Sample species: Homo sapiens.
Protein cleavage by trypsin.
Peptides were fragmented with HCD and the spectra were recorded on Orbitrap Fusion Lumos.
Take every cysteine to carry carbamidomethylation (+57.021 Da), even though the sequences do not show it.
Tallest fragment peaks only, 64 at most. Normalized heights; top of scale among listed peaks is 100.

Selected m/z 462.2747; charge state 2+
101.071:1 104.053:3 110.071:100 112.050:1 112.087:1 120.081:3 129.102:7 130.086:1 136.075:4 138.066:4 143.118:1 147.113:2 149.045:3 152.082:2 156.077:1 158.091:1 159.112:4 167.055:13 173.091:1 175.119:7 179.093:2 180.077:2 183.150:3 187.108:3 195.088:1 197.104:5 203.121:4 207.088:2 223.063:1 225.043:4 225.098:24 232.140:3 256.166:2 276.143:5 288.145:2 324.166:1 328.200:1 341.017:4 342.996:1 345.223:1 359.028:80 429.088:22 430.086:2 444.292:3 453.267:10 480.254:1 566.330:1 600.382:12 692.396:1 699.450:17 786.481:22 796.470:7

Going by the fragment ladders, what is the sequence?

For the precursor at m/z 462.2747 in charge state 2+, the neutral mass is 922.535 Da.

y series read C-terminus first; origin at water plus a proton (19.018):
y1 175.119: +156.101 = R
y2 232.140: +57.021 = G
y3 345.223: +113.083 = L/I
y4 444.292: +99.069 = V
y? 600.382: +156.090 = tentatively R, or G + V, order unknown
y? 699.450: +99.068 = V
y? 786.481: +87.031 = S
Delta (MH+ - last y): 137.06 = H

b series, N-terminal end first, starting from the mass of a proton (1.007):
b2 225.098: +224.091 = tentatively H + S, order unknown
b3 324.166: +99.068 = V
b? 480.254: +156.088 = tentatively R, or G + V, order unknown

Putting the steps together: HSV[gap 156.088]VLGR. This is not a full sequence. L = Leu or Ile.

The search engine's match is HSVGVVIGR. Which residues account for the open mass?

156.088: GV, 156.090 by calculation
The peptide's calculated mass is 922.535 Da.

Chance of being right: 99%
Peak identities: 110.071 is imm H; 112.087 is imm R-NH3; 158.091 is y1-NH3; 159.112 is internal-SV-CO; 175.119 is y1; 187.108 is internal-SV; 197.104 is a2; 207.088 is b2-H2O; 225.098 is b2; 232.140 is y2; 256.166 is internal-VGV; 324.166 is b3; 328.200 is y3-NH3; 345.223 is y3; 444.292 is y4; 453.267 is p-H2O++; 480.254 is b5; 600.382 is y6; 699.450 is y7; 786.481 is y8